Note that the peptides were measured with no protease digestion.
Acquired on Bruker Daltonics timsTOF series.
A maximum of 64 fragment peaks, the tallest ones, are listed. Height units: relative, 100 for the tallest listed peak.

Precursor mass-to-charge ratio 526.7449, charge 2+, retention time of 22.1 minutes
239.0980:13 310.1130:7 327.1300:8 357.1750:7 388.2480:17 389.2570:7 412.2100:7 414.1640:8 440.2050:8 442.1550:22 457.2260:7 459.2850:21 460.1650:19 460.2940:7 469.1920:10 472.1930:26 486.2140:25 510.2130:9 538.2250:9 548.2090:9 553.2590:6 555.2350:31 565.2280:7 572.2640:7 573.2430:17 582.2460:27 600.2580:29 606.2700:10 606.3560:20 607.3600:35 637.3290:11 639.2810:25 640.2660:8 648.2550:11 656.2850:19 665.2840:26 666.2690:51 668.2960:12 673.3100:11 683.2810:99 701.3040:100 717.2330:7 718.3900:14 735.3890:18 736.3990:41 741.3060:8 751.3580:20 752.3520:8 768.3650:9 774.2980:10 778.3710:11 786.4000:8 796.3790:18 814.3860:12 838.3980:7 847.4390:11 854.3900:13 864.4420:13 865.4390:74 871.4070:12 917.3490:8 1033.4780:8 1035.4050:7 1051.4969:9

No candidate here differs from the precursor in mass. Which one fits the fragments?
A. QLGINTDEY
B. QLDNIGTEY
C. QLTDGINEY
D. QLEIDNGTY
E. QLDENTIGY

Chosen: E (QLDENTIGY).

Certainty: high, 99%
Ion assignments: [(239.0980, "y2"), (357.1750, "b3"), (460.1650, "DENT internal"), (469.1920, "b4-NH3"), (472.1930, "LDEN internal"), (486.2140, "b4"), (572.2640, "a5"), (582.2460, "b5-H2O"), (600.2580, "b5"), (673.3100, "a6"), (701.3040, "b6"), (786.4000, "a7"), (796.3790, "b7-H2O"), (814.3860, "b7"), (871.4070, "b8")]
Probable co-eluting peptide: GEEEFAGAKL, charge 2, m/z 525.75; its peaks: y4 388.2480, y5 459.2850, y6 606.3560, y7 735.3890, y8 864.4420